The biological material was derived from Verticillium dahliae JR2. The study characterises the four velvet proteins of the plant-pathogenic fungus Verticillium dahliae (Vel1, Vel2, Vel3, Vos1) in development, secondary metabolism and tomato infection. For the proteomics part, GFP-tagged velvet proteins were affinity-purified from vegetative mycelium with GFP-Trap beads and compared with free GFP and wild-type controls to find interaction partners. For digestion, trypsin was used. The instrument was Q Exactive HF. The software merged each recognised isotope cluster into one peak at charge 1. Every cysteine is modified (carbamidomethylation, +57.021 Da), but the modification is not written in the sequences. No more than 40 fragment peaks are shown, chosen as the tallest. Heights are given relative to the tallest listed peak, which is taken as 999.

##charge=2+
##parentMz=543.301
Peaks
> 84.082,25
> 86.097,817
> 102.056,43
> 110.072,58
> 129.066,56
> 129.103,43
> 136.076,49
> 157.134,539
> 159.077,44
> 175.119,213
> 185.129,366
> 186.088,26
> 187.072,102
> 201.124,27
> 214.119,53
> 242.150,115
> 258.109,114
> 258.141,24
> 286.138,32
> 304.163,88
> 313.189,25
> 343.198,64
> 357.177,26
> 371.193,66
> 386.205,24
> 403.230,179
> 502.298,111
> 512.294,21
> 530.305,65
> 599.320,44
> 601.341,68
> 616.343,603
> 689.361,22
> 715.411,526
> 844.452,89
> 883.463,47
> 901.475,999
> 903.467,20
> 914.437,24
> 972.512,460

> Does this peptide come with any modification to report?
No modification to report.

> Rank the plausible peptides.
LAGEVNVVER, high

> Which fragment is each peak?
  86.10 imm(L/I)
  102.06 imm(E)
  129.07 int. AG
  157.13 a(2)
  159.08 int. GE-28
  175.12 y(1)
  185.13 b(2)
  187.07 int. GE
  214.12 int. VN
  242.15 b(3)
  258.11 int. AGE
  286.14 int. GEV
  304.16 y(2)
  313.19 int. VNV
  343.20 a(4)
  357.18 int. AGEV
  371.19 b(4)
  386.21 y(3)-17
  403.23 y(3)
  502.30 y(4)
  599.32 y(5)-17
  616.34 y(5)
  715.41 y(6)
  844.45 y(7)
  883.46 y(8)-18
  901.48 y(8)
  972.51 y(9)

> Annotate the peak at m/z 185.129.
The m/z 185.129 peak is b(2), meaning the first 2 residues (LA), charge 1+.

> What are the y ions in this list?
y1, y2, y3, y4, y5, y6, y7, y8 and y9.

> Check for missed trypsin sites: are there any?
Zero.